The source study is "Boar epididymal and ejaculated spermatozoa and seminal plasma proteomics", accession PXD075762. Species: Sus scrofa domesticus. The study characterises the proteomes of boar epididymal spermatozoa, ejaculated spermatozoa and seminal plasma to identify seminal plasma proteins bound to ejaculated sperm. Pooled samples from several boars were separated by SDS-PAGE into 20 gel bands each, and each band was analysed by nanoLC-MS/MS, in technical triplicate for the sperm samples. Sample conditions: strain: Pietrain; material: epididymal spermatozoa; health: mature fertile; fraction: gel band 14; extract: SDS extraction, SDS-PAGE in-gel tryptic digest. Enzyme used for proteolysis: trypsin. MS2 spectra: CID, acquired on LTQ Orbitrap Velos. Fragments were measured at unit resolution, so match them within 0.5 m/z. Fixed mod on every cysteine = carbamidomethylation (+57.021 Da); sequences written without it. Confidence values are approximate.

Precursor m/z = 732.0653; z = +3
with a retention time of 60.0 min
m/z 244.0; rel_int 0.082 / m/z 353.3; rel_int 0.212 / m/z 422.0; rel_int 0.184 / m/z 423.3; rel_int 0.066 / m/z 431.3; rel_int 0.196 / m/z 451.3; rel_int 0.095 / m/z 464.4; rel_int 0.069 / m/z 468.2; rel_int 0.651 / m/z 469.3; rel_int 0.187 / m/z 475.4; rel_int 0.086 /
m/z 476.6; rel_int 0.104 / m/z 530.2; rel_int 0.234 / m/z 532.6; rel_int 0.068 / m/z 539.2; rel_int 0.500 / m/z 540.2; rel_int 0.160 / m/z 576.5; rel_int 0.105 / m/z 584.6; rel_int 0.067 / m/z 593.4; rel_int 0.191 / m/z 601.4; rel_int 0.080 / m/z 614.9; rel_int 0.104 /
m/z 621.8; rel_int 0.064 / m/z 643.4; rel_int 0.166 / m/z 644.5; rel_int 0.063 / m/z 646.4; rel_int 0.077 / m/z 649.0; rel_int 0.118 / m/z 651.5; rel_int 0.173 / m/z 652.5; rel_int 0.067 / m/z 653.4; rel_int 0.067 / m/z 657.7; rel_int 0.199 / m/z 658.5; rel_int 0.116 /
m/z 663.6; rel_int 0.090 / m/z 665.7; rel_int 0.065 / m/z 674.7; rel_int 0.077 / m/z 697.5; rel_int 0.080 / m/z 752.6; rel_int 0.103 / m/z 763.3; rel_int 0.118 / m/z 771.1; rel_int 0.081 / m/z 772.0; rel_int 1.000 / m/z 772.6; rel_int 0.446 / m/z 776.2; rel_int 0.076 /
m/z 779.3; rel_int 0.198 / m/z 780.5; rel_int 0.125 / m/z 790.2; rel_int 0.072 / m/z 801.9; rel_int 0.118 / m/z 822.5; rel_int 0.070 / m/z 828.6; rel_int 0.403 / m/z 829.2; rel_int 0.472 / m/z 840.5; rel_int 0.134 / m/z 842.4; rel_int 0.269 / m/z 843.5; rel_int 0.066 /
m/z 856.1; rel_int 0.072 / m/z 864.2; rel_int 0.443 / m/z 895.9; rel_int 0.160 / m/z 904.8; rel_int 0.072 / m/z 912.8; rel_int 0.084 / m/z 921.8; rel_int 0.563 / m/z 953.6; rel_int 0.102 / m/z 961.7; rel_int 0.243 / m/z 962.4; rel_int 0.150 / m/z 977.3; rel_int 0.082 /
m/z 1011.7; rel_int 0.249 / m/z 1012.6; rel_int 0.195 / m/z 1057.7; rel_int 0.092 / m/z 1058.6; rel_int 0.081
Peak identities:
m/z 431.3: y3 +QKR
m/z 530.2: y4 +V
m/z 643.4: y5 +L
m/z 842.4: y7 +QA
m/z 422.0: y7(2+)
m/z 1057.7: y9 +SQ
m/z 593.4: y10(2+) +K
m/z 772.0: y13(2+) +DLE
m/z 828.6: y14(2+) +I
m/z 864.2: y15(2+) +A
m/z 576.5: y15(3+)
m/z 921.8: y16(2+) +D
m/z 614.9: y16(3+)
m/z 468.2: b4
m/z 539.2: b5 +A
m/z 697.5: y6-17
m/z 953.6: y8-17
m/z 584.6: y10-18(2+)
m/z 353.3: b3 or y9(3+)
m/z 657.7: y11(2+) or y17(3+)
m/z 469.3: b4 13C
m/z 540.2: b5 13C
m/z 644.5: y5 13C
m/z 843.5: y7 13C
Hits:
1. (pyro)-QIQDAIDLEKSQQALVQKR [near certain]
Modifications: cyclisation to pyroglutamate on the N-terminus | Precursor mass error: -0.6 ppm | Intensity explained: 56% | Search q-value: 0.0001 | Observed mass: 2193.174 Da | Residues the ladder does not order: Q1-Q3, D7-E9, S11-Q12, Q13-A14, Q17-R19